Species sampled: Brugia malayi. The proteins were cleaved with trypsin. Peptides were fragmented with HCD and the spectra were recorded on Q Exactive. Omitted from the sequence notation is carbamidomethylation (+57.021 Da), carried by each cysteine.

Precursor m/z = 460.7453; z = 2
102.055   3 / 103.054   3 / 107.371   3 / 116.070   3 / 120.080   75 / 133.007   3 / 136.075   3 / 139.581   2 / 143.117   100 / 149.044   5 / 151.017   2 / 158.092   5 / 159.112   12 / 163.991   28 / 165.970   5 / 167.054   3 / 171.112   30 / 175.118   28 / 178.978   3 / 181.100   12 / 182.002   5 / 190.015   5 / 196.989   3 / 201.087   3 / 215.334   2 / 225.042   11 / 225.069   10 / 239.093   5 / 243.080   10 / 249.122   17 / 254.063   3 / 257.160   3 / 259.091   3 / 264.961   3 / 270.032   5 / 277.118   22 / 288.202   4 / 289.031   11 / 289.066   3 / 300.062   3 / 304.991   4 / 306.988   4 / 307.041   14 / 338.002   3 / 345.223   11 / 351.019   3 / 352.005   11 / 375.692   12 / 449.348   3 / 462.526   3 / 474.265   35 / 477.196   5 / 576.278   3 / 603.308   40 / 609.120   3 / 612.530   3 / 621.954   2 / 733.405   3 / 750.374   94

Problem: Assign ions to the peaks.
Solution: 143.117 [a2], 750.374 [y6], 120.080 [F immonium], 603.308 [y5], 474.265 [y4], 171.112 [b2], 175.118 [y1], 277.118 [internal FE], 249.122 [internal FE-CO], 375.692 [y6^2+], 345.223 [y3], 158.092 [y1-NH3], 477.196 [internal FEEA], 257.160 [y2-NH3], 201.087 [internal EA], 259.091 [internal EE], 102.055 [E immonium]

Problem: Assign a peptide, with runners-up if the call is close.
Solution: AVFEEAVR, 99%

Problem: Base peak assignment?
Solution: m/z 143.117 represents a2, namely the first 2 residues (AV), charge 1+, minus CO.

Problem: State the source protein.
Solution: BMA-MIG-2 (bma-mig-2, A0A0K0J6Q6), residues 171 to 178.

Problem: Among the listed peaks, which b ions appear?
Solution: b2.